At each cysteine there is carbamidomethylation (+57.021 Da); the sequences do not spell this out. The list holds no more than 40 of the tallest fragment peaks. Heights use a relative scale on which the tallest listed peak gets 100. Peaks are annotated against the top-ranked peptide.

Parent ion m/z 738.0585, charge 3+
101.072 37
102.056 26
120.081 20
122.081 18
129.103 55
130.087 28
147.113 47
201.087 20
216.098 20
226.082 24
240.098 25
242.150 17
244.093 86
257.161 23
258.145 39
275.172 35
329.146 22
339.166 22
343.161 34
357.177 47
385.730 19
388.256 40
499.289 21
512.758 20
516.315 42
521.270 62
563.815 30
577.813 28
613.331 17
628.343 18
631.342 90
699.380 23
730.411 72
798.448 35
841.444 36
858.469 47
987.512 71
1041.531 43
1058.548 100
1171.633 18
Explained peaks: 1058.548 is y9, 631.342 is y5, 244.093 is int QD, 730.411 is y6, 987.512 is y8, 521.270 is b9²⁺, 129.103 is b2²⁺, 147.113 is y1, 858.469 is y7, 357.177 is int NEL, 1041.531 is b9, 516.315 is y4, 388.256 is y3, 258.145 is y2-NH3, 101.072 is imm(Q), 841.444 is y7-NH3, 798.448 is b7, 275.172 is y2, 343.161 is int VNE, 130.087 is y1-NH3, 577.813 is b10²⁺, 102.056 is imm(E), 257.161 is b4²⁺, 699.380 is b6, 339.166 is int NEL-H2O, 329.146 is int AEQ, 499.289 is y4-NH3, 512.758 is b9-NH3²⁺, 201.087 is int AE, 216.098 is int QD-CO, 1171.633 is y10, 628.343 is b5, 242.150 is int QL, 613.331 is b11²⁺
Proposed sequence: KKQQDAVNELAEQVDQLQK
P(correct): 99%
Formula: C93H158N28O34
Calculated mass: 2211.1495 Da
Error: +1.9 ppm
Observed mass: 2211.154 Da
Residues the ladder does not order: N8-E9

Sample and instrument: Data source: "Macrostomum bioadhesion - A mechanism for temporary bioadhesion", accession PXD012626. The sample was taken from Macrostomum lignano. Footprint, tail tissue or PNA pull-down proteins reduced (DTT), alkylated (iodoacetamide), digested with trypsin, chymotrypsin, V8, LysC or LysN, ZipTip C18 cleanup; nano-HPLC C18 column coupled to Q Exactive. Recorded for this sample: strain: DV1. Protein cleavage by trypsin. Mass spectrometer: Q Exactive. Fragmentation method: HCD.